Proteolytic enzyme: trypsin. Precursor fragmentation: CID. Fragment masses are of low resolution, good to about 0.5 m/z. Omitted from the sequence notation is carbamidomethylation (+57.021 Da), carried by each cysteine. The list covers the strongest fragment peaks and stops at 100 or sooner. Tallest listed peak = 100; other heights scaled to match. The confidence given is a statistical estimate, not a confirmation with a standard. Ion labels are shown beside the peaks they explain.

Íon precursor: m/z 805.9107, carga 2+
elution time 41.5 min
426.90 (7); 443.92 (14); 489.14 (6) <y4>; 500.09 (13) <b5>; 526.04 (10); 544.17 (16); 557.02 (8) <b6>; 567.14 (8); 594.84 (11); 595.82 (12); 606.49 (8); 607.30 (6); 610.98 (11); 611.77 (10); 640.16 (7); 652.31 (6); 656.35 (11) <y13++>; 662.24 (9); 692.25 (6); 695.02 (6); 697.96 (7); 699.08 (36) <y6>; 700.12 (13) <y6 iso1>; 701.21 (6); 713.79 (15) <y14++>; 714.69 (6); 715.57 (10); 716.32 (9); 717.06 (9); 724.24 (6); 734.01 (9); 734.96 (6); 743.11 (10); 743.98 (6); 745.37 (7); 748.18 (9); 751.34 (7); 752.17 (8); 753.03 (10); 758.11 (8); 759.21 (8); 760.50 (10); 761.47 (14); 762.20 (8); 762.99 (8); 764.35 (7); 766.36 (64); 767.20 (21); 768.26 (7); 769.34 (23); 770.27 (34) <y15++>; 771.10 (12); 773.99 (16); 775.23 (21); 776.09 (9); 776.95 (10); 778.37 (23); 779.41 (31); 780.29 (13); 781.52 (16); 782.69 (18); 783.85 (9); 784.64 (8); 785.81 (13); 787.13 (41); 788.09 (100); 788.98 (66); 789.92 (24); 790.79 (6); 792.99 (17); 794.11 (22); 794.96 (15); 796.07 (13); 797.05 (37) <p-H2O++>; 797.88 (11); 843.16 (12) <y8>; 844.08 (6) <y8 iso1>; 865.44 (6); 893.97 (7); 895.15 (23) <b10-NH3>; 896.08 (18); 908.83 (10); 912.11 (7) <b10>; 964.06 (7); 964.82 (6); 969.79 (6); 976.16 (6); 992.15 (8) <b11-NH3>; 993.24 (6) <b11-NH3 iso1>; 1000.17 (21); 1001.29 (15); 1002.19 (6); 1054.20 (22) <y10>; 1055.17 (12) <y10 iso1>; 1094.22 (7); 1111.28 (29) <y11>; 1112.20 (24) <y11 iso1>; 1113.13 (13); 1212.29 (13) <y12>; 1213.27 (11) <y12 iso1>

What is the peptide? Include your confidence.
AIDVTGPNGSPIQDAR
ID confidence: 99%

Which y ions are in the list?
y4, y6, y8, y10, y11, y12, y13, y14 and y15.

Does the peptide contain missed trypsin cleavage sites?
Zero.

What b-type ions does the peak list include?
b5, b6 and b10.

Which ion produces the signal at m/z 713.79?
m/z 713.79: y14++, the last 14 residues (DVTGPNGSPIQDAR), charge 2+.